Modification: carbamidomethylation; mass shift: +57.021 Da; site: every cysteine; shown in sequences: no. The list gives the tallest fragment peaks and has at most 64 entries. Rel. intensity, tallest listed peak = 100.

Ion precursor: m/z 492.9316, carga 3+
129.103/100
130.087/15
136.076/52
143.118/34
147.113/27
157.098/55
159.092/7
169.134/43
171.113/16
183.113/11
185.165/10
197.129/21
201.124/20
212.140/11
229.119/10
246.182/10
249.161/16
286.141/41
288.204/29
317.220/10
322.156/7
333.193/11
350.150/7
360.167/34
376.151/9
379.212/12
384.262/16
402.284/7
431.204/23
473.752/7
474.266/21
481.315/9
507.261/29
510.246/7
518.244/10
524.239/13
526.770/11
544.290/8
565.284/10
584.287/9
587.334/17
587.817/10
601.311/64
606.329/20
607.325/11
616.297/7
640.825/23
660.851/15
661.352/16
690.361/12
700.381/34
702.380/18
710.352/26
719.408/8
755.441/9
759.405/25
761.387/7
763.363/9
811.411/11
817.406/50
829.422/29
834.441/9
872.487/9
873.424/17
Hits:
* PVLDCHTSHIAVK, probable
Modifications: only the fixed ones; Formula: C64H105N19O19S; Share of listed intensity explained: 25%; Backbone bonds with an ion: 9 of 12; Precursor neutral mass: 1475.773 Da; Specificity: one end was not made by the enzyme
Peaks accounted for:
129.103/100 <y1-H2O>
130.087/15 <y1-NH3>
136.076/52 <?>
143.118/34 <?>
147.113/27 <y1>
157.098/55 <?>
159.092/7 <?>
169.134/43 <a2>
171.113/16 <?>
183.113/11 <?>
185.165/10 <?>
197.129/21 <b2>
201.124/20 <?>
212.140/11 <?>
229.119/10 <?>
246.182/10 <y2>
249.161/16 <?>
286.141/41 <?>
288.204/29 <?>
317.220/10 <y3>
322.156/7 <?>
333.193/11 <?>
350.150/7 <?>
360.167/34 <?>
376.151/9 <?>
379.212/12 <?>
384.262/16 <?>
402.284/7 <?>
431.204/23 <?>
473.752/7 <?>
474.266/21 <?>
481.315/9 <?>
507.261/29 <?>
510.246/7 <?>
518.244/10 <?>
524.239/13 <b9(2+)>
526.770/11 <y9(2+)>
544.290/8 <?>
565.284/10 <?>
584.287/9 <y10(2+)>
587.334/17 <?>
587.817/10 <?>
601.311/64 <?>
606.329/20 <?>
607.325/11 <?>
616.297/7 <b11(2+)>
640.825/23 <y11(2+)>
660.851/15 <?>
661.352/16 <?>
690.361/12 <y12(2+)>
700.381/34 <?>
702.380/18 <?>
710.352/26 <?>
719.408/8 <?>
755.441/9 <y7>
759.405/25 <?>
761.387/7 <?>
763.363/9 <?>
811.411/11 <?>
817.406/50 <?>
829.422/29 <?>
834.441/9 <?>
872.487/9 <?>
873.424/17 <?>

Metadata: Material from Arabidopsis thaliana was analysed. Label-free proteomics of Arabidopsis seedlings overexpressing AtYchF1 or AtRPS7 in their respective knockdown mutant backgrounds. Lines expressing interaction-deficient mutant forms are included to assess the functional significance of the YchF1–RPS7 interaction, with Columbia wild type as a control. Sample details: material: whole seedlings; time: 11 days old. Protease: trypsin. Instrument: Orbitrap Fusion Lumos; fragmentation: HCD.